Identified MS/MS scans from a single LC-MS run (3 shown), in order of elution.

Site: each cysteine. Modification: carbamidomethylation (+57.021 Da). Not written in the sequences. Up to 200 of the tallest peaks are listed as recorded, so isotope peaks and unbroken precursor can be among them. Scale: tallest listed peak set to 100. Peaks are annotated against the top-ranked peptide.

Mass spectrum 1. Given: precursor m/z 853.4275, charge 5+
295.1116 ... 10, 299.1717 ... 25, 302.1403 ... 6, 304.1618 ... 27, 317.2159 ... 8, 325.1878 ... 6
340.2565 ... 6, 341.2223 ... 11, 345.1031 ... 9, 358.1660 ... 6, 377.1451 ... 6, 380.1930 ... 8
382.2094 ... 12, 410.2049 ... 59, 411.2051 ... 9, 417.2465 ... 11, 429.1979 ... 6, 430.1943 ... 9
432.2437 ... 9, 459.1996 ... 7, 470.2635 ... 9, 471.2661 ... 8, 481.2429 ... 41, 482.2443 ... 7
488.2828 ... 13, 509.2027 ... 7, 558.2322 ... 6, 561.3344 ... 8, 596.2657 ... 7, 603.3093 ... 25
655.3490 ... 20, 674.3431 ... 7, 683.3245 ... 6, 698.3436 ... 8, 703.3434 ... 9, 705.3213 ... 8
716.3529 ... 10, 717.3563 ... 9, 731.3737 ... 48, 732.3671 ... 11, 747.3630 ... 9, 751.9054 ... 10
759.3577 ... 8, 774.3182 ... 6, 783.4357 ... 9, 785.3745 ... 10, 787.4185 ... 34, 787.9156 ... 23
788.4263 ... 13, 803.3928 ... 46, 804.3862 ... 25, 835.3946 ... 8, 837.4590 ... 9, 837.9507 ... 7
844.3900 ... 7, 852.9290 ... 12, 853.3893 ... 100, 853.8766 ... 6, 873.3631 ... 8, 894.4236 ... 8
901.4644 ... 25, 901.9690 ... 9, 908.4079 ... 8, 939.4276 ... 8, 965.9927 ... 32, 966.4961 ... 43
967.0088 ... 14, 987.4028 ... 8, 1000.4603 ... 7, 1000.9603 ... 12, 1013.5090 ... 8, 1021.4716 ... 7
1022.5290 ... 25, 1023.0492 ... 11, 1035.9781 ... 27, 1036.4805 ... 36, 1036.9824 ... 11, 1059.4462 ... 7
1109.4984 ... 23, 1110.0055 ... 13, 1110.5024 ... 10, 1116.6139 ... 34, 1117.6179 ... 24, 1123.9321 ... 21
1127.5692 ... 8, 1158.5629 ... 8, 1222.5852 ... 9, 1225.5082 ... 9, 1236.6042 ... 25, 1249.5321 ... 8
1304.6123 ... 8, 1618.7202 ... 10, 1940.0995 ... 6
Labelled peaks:
ion	m/z
y5+	655.35
y6+	783.44
y9+	1116.61
y12++	751.91
y13++	787.42
y15++	901.46
y16++	965.99
y17++	1022.53
b8+	716.35
b9+	803.39
b11+	1013.51
b12+	1127.57
b15+++	481.24
b20++	1000.46
b21++	1035.98
b22++	1109.50
b8-H2O+	698.34
b9-H2O+	785.37
int. INA	299.17
int. PIN	325.19
int. EEVA	429.20
int. VKPY	488.28
b8+ 13C	717.36
y13++ 13C	787.92
y15++ 13C	901.97
y16++ 13C	966.50
b20++ 13C	1000.96
b21++ 13C	1036.48
b21++ 13C2	1036.98
b22++ 13C	1110.01
b22++ 13C2	1110.50
y9+ 13C	1117.62
Putative peptide: KASGSSPTSPINADKAENEDAFLEEVAEEKPHVKPYFTK as its M+2 isotope
Probability: 90%
Also possible: -
Protein: Myosin light chain kinase, smooth muscle (MYLK, H0Z1F4)

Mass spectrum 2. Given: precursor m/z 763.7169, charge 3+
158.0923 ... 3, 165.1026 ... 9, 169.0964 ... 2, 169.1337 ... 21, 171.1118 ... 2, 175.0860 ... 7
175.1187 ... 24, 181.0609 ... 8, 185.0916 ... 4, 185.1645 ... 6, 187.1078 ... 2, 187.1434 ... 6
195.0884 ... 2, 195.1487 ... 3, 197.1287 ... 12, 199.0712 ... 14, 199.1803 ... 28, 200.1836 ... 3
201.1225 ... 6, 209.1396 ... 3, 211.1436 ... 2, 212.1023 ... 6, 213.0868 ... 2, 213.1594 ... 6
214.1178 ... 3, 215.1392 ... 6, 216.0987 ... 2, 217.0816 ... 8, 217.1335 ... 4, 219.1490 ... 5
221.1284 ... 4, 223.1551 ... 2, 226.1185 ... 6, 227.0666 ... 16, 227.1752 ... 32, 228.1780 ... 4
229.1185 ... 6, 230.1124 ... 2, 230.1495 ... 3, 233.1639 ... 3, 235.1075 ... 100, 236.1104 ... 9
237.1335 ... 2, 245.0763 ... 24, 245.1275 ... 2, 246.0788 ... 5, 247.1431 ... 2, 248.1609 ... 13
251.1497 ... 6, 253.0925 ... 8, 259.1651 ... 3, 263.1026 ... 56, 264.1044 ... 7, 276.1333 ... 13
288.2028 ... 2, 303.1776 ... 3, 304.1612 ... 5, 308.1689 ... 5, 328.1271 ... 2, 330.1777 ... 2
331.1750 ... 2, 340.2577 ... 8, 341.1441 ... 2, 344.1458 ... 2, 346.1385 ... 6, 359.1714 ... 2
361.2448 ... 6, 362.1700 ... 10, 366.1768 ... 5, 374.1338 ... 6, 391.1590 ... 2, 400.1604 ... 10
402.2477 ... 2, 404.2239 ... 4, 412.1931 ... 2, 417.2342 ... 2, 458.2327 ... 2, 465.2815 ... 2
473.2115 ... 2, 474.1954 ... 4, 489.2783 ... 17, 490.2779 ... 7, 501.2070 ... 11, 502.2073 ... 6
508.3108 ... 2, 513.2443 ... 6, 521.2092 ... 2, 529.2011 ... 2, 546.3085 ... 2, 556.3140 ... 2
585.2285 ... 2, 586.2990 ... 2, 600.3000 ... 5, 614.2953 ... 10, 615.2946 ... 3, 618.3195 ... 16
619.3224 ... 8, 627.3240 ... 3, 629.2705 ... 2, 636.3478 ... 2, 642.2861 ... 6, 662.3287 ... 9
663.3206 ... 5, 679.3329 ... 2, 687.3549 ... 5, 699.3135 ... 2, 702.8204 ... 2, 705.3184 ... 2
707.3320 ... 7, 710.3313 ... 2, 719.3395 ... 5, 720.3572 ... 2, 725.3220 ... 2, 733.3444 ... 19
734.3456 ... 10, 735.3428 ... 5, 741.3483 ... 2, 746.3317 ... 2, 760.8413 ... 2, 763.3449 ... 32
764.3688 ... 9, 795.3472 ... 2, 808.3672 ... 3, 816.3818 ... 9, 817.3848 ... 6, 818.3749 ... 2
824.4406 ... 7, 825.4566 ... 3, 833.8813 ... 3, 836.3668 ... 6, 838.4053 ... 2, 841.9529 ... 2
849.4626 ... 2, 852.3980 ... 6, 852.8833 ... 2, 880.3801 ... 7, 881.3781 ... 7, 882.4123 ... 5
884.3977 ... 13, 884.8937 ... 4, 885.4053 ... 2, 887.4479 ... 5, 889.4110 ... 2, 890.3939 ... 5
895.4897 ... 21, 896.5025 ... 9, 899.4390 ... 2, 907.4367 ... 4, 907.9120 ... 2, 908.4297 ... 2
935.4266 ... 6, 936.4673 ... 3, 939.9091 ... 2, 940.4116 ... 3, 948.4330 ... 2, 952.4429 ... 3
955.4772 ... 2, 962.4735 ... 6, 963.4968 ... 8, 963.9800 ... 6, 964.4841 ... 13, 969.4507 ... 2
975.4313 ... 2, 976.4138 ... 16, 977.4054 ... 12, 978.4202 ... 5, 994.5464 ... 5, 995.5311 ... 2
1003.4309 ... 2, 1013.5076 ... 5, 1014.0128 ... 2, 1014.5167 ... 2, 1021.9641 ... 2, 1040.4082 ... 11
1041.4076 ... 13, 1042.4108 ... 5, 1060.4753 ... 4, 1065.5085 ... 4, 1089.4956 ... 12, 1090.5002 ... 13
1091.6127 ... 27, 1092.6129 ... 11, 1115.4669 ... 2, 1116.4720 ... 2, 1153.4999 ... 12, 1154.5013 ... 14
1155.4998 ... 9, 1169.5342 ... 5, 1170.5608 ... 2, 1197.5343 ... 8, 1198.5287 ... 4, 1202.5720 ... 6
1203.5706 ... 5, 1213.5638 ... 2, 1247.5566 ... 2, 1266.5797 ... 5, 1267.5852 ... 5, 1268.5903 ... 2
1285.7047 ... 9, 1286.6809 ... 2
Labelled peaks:
ion	m/z
y2+	248.16
y3+	361.24
y4+	508.31
y7+	824.44
y8+	895.49
y9+	994.55
y10+	1091.61
y10++	546.31
y12+	1285.70
y15++	841.95
y17++	963.98
b2+	263.10
b3+	362.17
b9+	1060.48
b10+	1197.53
y2-H2O+	230.15
y17-NH3++	955.48
b16-NH3++	882.41
a2+	235.11
a10+	1169.53
int. VED	344.15
int. DFH	400.16
int. DFHL	513.24
int. EDFH	529.20
a2+ 13C	236.11
b2+ 13C	264.10
y17++ 13C	964.48
y10+ 13C	1092.61
b10+ 13C	1198.53
Putative peptide: DFVEDFHLGHPVASTQFLTK as its M+1 isotope
Probability: 99%
Also possible: -
Protein: Phosphatidylethanolamine binding protein 4 (PEBP4, A0A674H8G1)

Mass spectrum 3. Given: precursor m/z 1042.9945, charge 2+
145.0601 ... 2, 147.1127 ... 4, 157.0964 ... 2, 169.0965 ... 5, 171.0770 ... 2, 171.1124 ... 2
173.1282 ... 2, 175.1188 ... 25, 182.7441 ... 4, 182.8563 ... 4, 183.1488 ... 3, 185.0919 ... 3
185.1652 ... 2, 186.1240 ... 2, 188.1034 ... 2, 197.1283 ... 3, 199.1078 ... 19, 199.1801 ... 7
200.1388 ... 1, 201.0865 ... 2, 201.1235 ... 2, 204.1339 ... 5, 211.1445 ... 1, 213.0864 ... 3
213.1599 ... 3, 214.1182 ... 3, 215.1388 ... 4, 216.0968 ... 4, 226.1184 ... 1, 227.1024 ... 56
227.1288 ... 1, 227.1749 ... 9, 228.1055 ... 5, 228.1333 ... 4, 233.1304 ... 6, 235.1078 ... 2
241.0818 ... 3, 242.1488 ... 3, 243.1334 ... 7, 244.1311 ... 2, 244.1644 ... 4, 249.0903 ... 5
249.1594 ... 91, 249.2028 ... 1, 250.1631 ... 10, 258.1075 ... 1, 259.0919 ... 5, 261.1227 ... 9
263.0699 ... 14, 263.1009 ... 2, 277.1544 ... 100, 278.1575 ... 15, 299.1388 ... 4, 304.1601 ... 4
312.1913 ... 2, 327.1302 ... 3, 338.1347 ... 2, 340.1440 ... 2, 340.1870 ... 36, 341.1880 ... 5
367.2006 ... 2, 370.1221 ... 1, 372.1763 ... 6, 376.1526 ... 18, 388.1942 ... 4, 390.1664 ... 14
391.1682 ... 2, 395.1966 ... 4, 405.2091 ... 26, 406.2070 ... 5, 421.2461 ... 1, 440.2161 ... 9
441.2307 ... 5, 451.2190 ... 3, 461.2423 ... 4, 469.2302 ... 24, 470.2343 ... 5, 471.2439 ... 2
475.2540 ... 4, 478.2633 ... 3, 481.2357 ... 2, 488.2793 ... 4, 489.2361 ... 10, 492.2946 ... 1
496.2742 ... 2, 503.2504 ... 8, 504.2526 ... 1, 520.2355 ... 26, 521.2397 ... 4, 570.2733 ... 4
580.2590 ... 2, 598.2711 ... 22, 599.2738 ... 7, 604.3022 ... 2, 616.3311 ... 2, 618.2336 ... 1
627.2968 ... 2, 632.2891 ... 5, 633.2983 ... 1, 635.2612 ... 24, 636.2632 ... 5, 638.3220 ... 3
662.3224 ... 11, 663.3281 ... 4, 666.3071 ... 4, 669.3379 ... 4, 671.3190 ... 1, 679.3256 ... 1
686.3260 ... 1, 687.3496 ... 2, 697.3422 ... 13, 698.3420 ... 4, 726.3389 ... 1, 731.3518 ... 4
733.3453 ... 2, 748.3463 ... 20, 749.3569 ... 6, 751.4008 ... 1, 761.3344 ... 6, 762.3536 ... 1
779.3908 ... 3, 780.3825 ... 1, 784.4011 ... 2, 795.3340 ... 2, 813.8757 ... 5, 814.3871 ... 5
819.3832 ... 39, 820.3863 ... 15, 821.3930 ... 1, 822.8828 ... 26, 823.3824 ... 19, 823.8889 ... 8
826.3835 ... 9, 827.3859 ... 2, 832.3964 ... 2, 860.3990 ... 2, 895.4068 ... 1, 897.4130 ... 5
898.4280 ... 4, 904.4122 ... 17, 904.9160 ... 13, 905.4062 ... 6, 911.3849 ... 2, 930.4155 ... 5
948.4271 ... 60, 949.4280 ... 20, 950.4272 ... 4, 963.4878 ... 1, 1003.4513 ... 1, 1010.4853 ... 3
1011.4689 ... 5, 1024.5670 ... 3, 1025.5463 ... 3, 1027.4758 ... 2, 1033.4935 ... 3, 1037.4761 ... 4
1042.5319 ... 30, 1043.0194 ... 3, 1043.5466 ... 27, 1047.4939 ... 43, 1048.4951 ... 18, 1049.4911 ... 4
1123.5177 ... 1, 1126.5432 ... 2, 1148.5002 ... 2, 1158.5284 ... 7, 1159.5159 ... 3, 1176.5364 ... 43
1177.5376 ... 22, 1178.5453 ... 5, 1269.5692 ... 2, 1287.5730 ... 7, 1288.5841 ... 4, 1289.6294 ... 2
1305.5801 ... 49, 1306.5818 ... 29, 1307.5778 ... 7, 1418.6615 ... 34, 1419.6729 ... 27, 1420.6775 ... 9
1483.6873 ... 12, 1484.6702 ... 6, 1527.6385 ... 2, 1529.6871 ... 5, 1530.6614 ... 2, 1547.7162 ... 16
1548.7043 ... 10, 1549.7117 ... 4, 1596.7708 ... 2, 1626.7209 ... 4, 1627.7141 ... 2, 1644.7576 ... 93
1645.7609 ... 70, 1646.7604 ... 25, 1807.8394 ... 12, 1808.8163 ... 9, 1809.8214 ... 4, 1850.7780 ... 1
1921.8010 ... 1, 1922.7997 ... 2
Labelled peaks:
ion	m/z
y1+	175.12
y2+	304.16
y3+	405.21
y4+	520.24
y5+	635.26
y6+	748.35
y7+	819.38
y8+	948.43
y9+	1047.49
y10+	1176.54
y11+	1305.58
y12+	1418.66
y13+	1547.72
y14+	1644.76
y14++	822.88
y15++	904.41
b2+	277.15
b3+	440.22
b5+	666.31
b6+	779.39
b8+	1037.48
y5-NH3+	618.23
y8-H2O+	930.42
y10-H2O+	1158.53
y10-NH3+	1159.52
y10-NH3++	580.26
y11-H2O+	1287.57
y13-H2O+	1529.69
y14-H2O++	813.88
y15-H2O++	895.41
a2+	249.16
a5+	638.32
a6+	751.40
int. PE-CO	199.11
int. EA	201.09
int. EL-CO	215.14
int. PE	227.10
int. YP-CO	233.13
int. EE-H2O	241.08
int. EL	243.13
int. EE	259.09
int. YP	261.12
int. PEL	340.19
int. ELE	372.18
int. YPE	390.17
int. PELE	469.23
int. LEEV	471.24
int. YPEL	503.25
int. PELEE	598.27
int. PELEEV	697.34
int. PE 13C	228.11
a2+ 13C	250.16
b2+ 13C	278.16
int. PEL 13C	341.19
int. YPE 13C	391.17
int. PELE 13C	470.23
int. YPEL 13C	504.25
y4+ 13C	521.24
int. PELEE 13C	599.27
y5+ 13C	636.26
int. PELEEV 13C	698.34
y7+ 13C	820.39
y7+ 13C2	821.39
y14++ 13C	823.38
y14++ 13C2	823.89
y15++ 13C	904.92
y8+ 13C	949.43
y8+ 13C2	950.43
y9+ 13C	1048.50
y9+ 13C2	1049.49
y10+ 13C	1177.54
y10+ 13C2	1178.55
y11-H2O+ 13C	1288.58
y11+ 13C	1306.58
y11+ 13C2	1307.58
y12+ 13C	1419.67
y12+ 13C2	1420.68
y14+ 13C	1645.76
y14+ 13C2	1646.76
Putative peptide: IYYPELEEVEALDDTER as its M+1 isotope
Probability: 99%
Also possible: -
Protein: Deoxyuridine 5'-triphosphate nucleotidohydrolase (DUT, B5FY95)

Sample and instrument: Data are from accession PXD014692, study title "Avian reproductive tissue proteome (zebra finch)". Origin (species): Taeniopygia guttata. Conditions of this sample: run type: fraction series; extract: RIPA buffer protein extract, SDS-PAGE in-gel tryptic digest. enzyme=trypsin. Instrument: Q Exactive (fragmentation by HCD).